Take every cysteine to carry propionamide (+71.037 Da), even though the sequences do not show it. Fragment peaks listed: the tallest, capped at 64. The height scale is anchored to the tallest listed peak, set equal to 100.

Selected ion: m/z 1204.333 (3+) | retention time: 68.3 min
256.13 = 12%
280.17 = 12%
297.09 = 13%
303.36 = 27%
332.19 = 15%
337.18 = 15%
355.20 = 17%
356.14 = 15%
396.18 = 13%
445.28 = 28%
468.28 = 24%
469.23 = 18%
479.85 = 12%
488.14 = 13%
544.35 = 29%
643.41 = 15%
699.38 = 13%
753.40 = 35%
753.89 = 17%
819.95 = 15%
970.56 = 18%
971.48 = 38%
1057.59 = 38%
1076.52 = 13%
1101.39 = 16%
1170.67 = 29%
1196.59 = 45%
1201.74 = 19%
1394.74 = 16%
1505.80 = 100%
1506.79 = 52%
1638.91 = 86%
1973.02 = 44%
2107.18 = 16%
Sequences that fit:
- DRGSGLLGSQPQPVIPASVIPEELISQAQVVLQGK (prob. 90%)
PTMs: none
Share of listed intensity explained: 66%
Cleavages seen: 12 of 34
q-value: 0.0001
Taxon: Mus musculus
Observed mass: 3609.977 Da
Residues the ladder does not order: D1-L7, G8-Q10, P11-Q12, P13-I15, P16-I20, P21-L24, Q27-Q29, Q33-K35
Matched peaks: 1505.80 is b15, 1638.91 is y15, 1196.59 is b12, 971.48 is b10, 1057.59 is y10, 753.40 is b15^2, 544.35 is y5, 1170.67 is y11, 445.28 is y4, 468.28 is int(PASVI), 469.23 is int(IPEE), 970.56 is y9, 355.20 is int(PASV), 356.14 is int(PEE), 332.19 is y3, 643.41 is y6, 819.95 is y15^2, 699.38 is b7, 256.13 is int(PAS)

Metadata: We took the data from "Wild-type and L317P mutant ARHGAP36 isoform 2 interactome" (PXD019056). Sample: Mus musculus. The sample: strain: NIH-3T3; material: fibroblast cells; treatment: retroviral transduction of ARHGAP36-LAP; time: 24 hours after transduction; medium: DMEM with 10% calf serum; extract: LAP tandem affinity purification (anti-GFP and S-protein beads), on-bead digest. Protein digestion was performed with trypsin.